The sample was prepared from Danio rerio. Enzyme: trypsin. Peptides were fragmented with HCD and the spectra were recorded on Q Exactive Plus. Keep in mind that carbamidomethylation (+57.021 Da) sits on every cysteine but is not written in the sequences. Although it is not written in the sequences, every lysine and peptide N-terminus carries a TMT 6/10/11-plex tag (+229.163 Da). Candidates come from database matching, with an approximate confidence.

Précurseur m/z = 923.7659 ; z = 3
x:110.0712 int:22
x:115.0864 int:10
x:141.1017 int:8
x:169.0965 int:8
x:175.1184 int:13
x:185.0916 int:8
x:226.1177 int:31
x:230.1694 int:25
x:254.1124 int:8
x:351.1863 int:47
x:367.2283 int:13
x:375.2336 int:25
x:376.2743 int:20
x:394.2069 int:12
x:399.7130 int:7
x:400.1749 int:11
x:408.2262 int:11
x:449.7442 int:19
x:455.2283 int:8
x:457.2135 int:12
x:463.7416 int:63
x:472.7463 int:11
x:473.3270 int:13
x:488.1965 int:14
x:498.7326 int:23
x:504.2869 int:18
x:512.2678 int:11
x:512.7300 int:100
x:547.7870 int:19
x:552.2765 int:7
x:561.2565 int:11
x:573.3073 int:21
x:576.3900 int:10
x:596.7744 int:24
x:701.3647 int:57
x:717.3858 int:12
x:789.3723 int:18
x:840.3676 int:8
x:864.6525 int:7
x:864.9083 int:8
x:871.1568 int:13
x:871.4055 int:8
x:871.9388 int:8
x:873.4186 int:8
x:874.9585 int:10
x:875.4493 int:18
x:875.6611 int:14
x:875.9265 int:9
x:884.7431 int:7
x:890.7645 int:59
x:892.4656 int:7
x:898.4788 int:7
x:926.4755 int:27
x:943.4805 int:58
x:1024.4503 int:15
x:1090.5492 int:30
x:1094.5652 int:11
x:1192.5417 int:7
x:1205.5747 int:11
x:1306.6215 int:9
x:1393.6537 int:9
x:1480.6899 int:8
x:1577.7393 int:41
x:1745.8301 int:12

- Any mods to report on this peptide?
  Yes, the peptide has phosphorylation on S3.

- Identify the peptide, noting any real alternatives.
  HHS[+79.9663]QPQPAPSSTDFPENLDSLR
Confidence: 0.99

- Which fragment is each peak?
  {"immonium H": 110.0712, "internal-PA-CO": 141.1017, "internal-PA": 169.0965, "y1": 175.1184, "internal-PS": 185.0916, "internal-QP": 226.1177, "cleaved tag": 230.1694, "b4-H3PO4++": 351.1863, "b1": 367.2283, "y3": 375.2336, "internal-PQPA": 394.2069, "b5-H3PO4++": 399.7130, "b4++": 400.1749, "b6-H3PO4++": 463.7416, "internal-PSSTD": 488.1965, "b2": 504.2869, "b7-H3PO4++": 512.2678, "b6++": 512.7300, "b8-H3PO4++": 547.7870, "b7++": 561.2565, "b3-H3PO4": 573.3073, "b8++": 596.7744, "b4-H3PO4": 701.3647, "y6": 717.3858, "y14++": 789.3723, "b13++": 840.3676, "b14-H3PO4++": 864.9083, "y16++": 873.4186, "b6-H3PO4": 926.4755, "y8": 943.4805, "b6": 1024.4503, "y9": 1090.5492, "b8-H3PO4": 1094.5652, "b8": 1192.5417, "y10": 1205.5747, "y11": 1306.6215, "y12": 1393.6537, "y13": 1480.6899, "y14": 1577.7393, "y16": 1745.8301}

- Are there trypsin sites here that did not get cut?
  Zero missed sites.

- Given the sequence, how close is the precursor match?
  Compared with the calculated m/z (923.7659), the error amounts to 0.0 ppm.

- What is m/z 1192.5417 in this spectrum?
  At m/z 1192.5417 the ion is b8, which denotes the first 8 residues (HHSQPQPA), charge 1+.